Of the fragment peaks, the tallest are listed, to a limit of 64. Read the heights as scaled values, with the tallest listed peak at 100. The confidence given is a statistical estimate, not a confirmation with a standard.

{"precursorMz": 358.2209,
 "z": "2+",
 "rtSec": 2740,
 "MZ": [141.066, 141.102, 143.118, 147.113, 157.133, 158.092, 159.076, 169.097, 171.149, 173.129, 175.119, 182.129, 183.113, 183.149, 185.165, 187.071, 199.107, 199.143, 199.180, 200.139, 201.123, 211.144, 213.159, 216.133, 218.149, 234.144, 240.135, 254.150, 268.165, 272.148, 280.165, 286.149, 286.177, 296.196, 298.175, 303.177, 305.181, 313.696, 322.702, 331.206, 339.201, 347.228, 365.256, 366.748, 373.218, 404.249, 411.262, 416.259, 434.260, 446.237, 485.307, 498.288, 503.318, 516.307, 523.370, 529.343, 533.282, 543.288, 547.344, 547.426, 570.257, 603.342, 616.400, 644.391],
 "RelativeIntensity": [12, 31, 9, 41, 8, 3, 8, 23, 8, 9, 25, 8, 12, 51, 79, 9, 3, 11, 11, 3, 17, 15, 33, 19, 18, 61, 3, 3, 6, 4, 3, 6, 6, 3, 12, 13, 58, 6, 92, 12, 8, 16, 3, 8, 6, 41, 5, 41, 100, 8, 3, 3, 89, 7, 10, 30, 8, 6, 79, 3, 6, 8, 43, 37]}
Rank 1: APISLSK [strong] / APLSISK [very weak]
Leucine and isoleucine cannot be told apart here.
Chemical formula: C32H58N8O10
Precursor error: -0.5 ppm
Backbone bonds with an ion: 6 of 6
Observed mass: 714.427 Da
Residues whose order the peaks leave open: none
Peak annotations (best match): 147.113 = y1; 234.144 = y2; 347.228 = y3; 434.260 = y4; 547.344 = y5; 644.391 = y6; 322.702 = y6++; 169.097 = b2; 216.133 = y2-H2O; 313.696 = y6-H2O++; 141.102 = a2; 173.129 = internal IS-CO; 183.113 = internal IS-H2O; 183.149 = internal PI-CO; 201.123 = internal IS; 211.144 = internal PI; 280.165 = internal PIS-H2O; 298.175 = internal PIS; 411.262 = internal PISL; 498.288 = internal PISLS

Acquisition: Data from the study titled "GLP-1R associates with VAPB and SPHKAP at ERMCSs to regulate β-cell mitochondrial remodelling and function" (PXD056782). The material is from Rattus norvegicus. The proteins were cleaved with trypsin. The instrument in this experiment was Q Exactive; ions were fragmented by HCD.